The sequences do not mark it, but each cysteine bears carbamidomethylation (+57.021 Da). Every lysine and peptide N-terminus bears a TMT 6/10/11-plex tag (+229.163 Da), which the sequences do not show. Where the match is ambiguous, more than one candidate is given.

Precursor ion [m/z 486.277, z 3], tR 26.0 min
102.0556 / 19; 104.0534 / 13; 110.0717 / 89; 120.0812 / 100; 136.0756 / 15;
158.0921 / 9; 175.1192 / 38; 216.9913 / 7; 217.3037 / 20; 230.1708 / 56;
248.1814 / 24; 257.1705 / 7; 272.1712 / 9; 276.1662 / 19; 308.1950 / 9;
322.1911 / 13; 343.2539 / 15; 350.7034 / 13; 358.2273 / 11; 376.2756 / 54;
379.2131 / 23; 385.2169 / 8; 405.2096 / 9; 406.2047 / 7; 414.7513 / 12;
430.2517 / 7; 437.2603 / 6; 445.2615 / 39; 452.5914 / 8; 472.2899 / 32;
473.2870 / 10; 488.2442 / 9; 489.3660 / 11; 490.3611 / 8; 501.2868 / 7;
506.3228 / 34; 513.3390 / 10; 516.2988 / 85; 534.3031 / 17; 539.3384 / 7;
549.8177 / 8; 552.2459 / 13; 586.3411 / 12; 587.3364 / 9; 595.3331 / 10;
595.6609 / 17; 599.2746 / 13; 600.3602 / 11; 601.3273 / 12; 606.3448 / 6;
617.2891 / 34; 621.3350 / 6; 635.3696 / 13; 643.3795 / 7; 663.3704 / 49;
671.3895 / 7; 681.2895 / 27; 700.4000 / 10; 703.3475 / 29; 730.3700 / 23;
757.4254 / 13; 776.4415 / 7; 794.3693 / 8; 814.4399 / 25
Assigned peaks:
| m/z | ion |
|---|---|
| 175.1192 | y1 +R |
| 472.2899 | y4 +PSL |
| 601.3273 | y5 +E |
| 814.4399 | y8 +GGV |
| 343.2539 | b1 +I |
| 506.3228 | b2 +Y |
| 643.3795 | b3 +H |
| 322.1911 | b3^2 |
| 700.4000 | b4 +G |
| 350.7034 | b4^2 |
| 757.4254 | b5 +G |
| 379.2131 | b5^2 |
| 158.0921 | y1-NH3 |
| 102.0556 | Imm-E |
| 110.0717 | Imm-H |
| 136.0756 | Imm-Y |
| 230.1708 | intact tag |
Peptide: IYHGGVEPSLR, secure, 99%
Share of listed intensity explained: 34%; Bond coverage: 8 of 10; Protein: TBC1 domain family member 25 (Tbc1d25, B1WBS1); Location: 224-234; Observed mass: 1455.809 Da

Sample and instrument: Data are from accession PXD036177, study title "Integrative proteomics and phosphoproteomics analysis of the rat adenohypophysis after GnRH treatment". The sample analysed here came from Rattus norvegicus. Proteins were proteolysed with trypsin. Tandem mass spectra were obtained on Q Exactive HF by means of HCD fragmentation.